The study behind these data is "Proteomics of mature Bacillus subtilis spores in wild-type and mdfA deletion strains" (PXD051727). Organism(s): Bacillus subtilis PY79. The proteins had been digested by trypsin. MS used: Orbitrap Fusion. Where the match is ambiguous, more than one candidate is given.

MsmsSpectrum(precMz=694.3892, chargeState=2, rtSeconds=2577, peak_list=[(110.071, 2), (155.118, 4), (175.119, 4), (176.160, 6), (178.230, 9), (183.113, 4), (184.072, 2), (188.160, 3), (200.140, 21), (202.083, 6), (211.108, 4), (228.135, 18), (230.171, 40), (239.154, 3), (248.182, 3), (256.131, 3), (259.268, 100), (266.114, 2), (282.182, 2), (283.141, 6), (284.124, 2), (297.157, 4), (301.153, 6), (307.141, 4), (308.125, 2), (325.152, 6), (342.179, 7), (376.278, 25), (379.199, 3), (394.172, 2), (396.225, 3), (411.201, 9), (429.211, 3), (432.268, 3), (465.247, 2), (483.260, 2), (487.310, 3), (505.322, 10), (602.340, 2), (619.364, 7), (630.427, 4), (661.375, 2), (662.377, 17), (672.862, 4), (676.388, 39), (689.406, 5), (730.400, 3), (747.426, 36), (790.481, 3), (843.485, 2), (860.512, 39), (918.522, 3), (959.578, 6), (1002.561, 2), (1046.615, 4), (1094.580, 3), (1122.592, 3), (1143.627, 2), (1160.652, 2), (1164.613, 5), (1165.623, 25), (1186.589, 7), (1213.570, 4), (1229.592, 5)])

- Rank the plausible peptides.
  NLNSVLAGNEK[+229.1629] [0.99]

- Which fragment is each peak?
  184.072: internal-NS-H2O, 200.140: a2+, 202.083: internal-NS, 211.108: b2-NH3+, 228.135: b2+, 230.171: intact tag, 283.141: internal-NSV-H2O, 301.153: internal-NSV, 325.152: b3-NH3+, 342.179: b3+, 376.278: y1+, 411.201: b4-H2O+, 429.211: b4+, 487.310: y2-H2O+, 505.322: y2+, 602.340: y3-NH3+, 619.364: y3+, 676.388: y4+, 730.400: y5-NH3+, 747.426: y5+, 843.485: y6-NH3+, 860.512: y6+, 959.578: y7+, 1046.615: y8+, 1143.627: y9-NH3+, 1160.652: y9+

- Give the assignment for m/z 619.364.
  The annotation at m/z 619.364 is y3+, which stands for the last 3 residues (NEK), charge 1+.

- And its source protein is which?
  Arginase (rocF, P39138), residues 65 to 75.